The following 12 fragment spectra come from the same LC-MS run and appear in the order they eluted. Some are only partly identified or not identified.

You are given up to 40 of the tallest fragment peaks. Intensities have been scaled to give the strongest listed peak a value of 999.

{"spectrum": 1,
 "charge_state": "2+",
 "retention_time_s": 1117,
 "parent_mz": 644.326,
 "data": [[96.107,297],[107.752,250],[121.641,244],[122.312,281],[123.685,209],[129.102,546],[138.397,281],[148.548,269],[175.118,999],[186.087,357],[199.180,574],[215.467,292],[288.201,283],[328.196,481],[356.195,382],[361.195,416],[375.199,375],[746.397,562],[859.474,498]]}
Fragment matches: 175.12 -> y1, 375.20 -> y3, 746.40 -> y6, 859.47 -> y7, 186.09 -> b2
Peptide call: ANNELGWKAER, probability 90%
Monoisotopic mass: 1286.6367 Da; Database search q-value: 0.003; Order not shown by the fragments: A1-N2, N3-E4, G6-K8, A9-E10

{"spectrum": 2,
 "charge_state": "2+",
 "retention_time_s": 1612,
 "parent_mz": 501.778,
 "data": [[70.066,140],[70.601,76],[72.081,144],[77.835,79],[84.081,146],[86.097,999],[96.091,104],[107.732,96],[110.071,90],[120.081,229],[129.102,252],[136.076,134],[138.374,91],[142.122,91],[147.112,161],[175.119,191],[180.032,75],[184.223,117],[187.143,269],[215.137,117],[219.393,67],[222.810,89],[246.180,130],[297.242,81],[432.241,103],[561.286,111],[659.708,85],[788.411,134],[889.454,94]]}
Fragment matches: none
Peptide call: no reliable match

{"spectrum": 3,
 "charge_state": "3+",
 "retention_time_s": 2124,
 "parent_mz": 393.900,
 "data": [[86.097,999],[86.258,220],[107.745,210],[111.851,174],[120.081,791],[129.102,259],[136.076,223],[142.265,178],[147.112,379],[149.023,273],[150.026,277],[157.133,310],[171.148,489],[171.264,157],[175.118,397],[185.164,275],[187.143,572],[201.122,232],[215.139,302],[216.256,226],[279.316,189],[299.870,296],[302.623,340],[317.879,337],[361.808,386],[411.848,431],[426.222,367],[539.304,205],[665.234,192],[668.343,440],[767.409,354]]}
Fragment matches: 175.12 -> y1, 426.22 -> y4, 539.30 -> y5, 668.34 -> y6, 767.41 -> y7, 171.15 -> a2, 86.10 -> immonium L/I
Peptide call: VVTLVEIGGHR, probability 95%
Monoisotopic mass: 1178.6772 Da; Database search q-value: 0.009; Order not shown by the fragments: V1-L4, G8-H10

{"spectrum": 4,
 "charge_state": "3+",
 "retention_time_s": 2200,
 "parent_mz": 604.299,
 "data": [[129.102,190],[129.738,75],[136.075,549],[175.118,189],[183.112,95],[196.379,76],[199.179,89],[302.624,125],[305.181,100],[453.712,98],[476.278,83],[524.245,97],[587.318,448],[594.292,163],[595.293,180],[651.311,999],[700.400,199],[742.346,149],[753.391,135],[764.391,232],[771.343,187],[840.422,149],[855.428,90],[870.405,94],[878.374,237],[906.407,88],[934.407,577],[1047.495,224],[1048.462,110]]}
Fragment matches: 305.18 -> y3, 594.29 -> y6, 651.31 -> y7, 764.39 -> y8, 771.34 -> b8, 934.41 -> b9, 1047.50 -> b10, 524.25 -> b10^2+, 587.32 -> y7-64, 700.40 -> y8-64, 870.41 -> b9-64, 129.10 -> a2, 906.41 -> a9, 136.08 -> immonium Y
Peptide call: GVM(+15.99)HTTAGYLLGAAM(+15.99)TGK, probability 90%
Monoisotopic mass: 1809.8753 Da; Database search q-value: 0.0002; Order not shown by the fragments: G1-G8, A13-M15, T16-K18

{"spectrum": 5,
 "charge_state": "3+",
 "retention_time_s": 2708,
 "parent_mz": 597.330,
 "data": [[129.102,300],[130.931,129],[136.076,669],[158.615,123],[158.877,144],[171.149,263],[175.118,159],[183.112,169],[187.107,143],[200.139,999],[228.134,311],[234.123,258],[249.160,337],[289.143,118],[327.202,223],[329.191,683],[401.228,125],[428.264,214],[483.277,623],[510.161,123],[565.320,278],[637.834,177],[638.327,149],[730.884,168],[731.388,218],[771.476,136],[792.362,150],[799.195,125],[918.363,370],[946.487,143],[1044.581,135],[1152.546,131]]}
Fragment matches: none
Peptide call: not identified

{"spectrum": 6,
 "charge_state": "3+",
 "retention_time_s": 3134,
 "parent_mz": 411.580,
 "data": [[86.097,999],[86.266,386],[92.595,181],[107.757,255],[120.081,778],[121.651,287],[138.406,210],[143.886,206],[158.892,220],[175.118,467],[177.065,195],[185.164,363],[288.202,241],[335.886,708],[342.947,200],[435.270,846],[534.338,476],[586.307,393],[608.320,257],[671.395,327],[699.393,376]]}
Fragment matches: none
Peptide call: not identified

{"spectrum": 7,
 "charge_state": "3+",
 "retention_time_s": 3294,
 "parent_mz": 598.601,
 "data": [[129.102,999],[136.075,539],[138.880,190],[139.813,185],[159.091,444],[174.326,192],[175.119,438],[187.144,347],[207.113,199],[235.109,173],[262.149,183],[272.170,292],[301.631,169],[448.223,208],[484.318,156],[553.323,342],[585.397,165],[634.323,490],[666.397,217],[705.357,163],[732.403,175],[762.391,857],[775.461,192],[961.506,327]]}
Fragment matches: none
Peptide call: no peptide assigned

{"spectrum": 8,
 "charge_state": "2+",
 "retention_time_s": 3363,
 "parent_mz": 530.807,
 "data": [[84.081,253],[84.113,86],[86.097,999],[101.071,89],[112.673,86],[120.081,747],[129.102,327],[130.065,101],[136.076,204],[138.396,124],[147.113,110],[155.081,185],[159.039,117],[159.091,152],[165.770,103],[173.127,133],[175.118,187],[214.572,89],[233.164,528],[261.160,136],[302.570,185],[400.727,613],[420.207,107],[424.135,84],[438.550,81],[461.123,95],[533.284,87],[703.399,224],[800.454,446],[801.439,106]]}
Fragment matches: 147.11 -> y1, 420.21 -> y4, 533.28 -> y5, 703.40 -> y7, 800.45 -> y8, 400.73 -> y8^2+, 261.16 -> b2, 129.10 -> y1-18, 233.16 -> a2, 155.08 -> internal PG, 84.08 -> immonium K-17, 86.10 -> immonium L/I, 120.08 -> immonium F
Peptide call: FLPGLLSGEK, probability 80%

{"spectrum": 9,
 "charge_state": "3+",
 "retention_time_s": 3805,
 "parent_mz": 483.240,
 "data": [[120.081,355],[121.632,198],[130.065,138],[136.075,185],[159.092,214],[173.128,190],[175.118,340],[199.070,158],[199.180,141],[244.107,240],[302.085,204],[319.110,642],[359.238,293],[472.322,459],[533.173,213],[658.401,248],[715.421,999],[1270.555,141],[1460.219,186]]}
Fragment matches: none
Peptide call: no peptide assigned

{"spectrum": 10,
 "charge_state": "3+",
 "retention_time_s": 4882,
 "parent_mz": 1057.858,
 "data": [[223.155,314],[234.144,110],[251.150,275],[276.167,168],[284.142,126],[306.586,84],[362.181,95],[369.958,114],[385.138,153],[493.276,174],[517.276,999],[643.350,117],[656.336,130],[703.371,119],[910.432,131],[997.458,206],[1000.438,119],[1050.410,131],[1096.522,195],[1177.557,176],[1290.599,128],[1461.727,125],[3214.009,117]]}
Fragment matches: 234.14 -> y2, 517.28 -> y4, 703.37 -> y6, 251.15 -> b2, 493.28 -> b4, 656.34 -> b5, 1177.56 -> b10, 1461.73 -> y13-64, 362.18 -> b3-18, 223.16 -> a2
Peptide call: HLELYGAETYIKDLEAM(+15.99)NYVVSVPWSK, probability 90%
Monoisotopic mass: 3170.5634 Da; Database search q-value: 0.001; Order not shown by the fragments: H1-L2, E3-L4, G6-Y10, I11-V21, S22-V23, P24-W25, S26-K27

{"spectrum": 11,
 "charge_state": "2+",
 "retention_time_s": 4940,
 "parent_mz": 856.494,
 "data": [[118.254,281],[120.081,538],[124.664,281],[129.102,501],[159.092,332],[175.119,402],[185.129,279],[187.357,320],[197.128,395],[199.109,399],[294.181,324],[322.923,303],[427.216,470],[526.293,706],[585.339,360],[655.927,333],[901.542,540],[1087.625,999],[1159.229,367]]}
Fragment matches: none
Peptide call: not identified

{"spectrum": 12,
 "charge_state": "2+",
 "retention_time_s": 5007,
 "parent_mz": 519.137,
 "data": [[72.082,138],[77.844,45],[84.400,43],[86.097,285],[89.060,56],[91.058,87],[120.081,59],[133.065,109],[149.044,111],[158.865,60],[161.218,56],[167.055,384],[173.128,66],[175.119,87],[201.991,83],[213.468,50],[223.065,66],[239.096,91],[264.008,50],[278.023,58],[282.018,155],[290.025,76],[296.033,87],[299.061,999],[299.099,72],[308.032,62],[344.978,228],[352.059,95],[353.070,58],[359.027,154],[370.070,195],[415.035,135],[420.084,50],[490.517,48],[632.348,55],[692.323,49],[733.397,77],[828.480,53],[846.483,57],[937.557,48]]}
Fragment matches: none
Peptide call: not identified

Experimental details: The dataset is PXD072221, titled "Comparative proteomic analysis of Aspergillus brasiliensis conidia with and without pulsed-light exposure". Biological source: Aspergillus brasiliensis CBS 101740. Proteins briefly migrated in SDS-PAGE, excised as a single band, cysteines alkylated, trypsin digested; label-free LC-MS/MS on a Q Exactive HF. Sample conditions: strain: CBS 101740; material: conidia; treatment: untreated control; dose: 0 J/cm2. Cleaved with trypsin. Run on Q Exactive HF.